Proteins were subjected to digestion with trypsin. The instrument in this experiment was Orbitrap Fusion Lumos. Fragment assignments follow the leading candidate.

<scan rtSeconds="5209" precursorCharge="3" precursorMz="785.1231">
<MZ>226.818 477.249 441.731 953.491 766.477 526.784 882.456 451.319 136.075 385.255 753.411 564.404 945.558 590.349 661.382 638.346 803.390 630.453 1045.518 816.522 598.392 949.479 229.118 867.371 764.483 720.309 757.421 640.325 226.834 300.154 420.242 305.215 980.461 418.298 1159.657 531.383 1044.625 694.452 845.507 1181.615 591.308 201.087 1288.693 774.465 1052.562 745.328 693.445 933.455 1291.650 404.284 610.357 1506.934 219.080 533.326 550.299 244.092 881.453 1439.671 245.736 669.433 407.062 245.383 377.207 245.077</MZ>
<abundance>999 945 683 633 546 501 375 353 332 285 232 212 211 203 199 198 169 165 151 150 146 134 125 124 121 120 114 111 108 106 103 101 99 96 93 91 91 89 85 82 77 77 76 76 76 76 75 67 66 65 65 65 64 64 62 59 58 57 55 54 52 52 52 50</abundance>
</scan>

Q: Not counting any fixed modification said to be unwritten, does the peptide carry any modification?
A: Yes, this peptide carries a TMTpro tag on the N-terminus, deamidation on Q5 and a TMTpro tag on K16.

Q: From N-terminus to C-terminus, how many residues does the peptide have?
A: Number of residues: 16.

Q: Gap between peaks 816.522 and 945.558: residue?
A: A residue mass of 129.043, that of glutamate (E), matches the observed gap of 129.036.

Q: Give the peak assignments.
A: y1 451.319; y2 598.392; y3 669.433; y4 766.477; y7^2+ 533.326; b1 418.298; b2 531.383; b3 630.453; b5 816.522; b6 945.558; b7 1044.625; b8 1159.657; b9 1288.693; intact tag 305.215

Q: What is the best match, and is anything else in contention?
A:
1. (tmtpro)-ILVGQ(deam)EVDEVTVPAFK(tmtpro) (prob. 0.98)

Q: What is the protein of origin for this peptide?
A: ATP synthase epsilon chain (atpC, Q6MGM8), residues 14 to 29.

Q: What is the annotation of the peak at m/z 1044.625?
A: mz=1044.625; ion=b7; description=the first 7 residues (ILVGQEV), charge 1+